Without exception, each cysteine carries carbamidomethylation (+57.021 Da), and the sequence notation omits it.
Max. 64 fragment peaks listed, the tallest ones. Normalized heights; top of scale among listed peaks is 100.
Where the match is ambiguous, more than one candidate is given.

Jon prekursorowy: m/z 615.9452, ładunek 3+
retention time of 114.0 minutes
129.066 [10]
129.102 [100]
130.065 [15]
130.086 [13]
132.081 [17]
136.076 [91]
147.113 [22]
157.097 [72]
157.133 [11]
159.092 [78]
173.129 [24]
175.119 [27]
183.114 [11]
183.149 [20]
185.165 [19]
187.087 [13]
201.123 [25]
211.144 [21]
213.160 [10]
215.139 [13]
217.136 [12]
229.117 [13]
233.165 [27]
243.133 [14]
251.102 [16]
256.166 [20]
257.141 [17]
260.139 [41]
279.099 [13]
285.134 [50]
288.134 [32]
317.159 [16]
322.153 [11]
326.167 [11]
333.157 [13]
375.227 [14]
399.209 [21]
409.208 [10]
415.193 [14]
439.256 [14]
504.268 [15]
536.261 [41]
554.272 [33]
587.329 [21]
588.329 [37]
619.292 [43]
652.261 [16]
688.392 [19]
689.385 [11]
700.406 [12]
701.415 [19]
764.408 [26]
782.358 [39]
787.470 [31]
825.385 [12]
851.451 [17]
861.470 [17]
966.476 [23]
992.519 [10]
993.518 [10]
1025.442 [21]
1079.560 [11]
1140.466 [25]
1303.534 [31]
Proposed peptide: (+43.01)-LVTWYDNEYGYSHR [85%]; something unlisted [15%]
PTMs: carbamylation on the N-terminus; Chemical formula: C84H112N22O26; Bonds covered: 9 of 13; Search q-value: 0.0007; From protein: Glyceraldehyde-3-phosphate dehydrogenase (NEMVEDRAFT_v1g243086, A7S5Y2); Protein positions: 309-322; Species: Nematostella vectensis; Residues the ladder does not order: T3-W4, N7-E8, G10-Y11, S12-H13
Fragment ions: 129.102 a1, 136.076 imm. Y, 159.092 imm. W, 157.097 b1, 619.292 y5, 782.358 y6, 1303.534 y10, 175.119 y1, 1140.466 y9, 1025.442 y8, 399.209 y3, 256.166 b2

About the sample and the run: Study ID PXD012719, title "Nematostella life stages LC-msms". Organism: Nematostella vectensis. The protease used was trypsin. Instrument and fragmentation method: Q Exactive, HCD.